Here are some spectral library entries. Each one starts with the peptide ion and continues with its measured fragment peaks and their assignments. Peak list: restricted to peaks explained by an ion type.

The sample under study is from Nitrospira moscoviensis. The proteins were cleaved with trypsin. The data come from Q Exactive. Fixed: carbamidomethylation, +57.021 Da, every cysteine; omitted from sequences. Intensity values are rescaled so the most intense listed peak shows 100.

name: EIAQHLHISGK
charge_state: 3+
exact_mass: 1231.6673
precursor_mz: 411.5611
masses: [86.097,101.071,110.071,129.102,130.086,147.112,186.123,204.134,215.138,291.165,396.229,404.246,541.304]
heights: [100.0,7.7,37.4,49.2,24.7,29.3,7.2,15.7,17.3,14.9,10.6,7.7,7.4]
label: ["Imm-L/I","Imm-Q","Imm-H","y1-H2O","y1-NH3","y1","y2-H2O","y2","a2","y3","y7²⁺","y4","y5"]
Confidence in the match: 0.99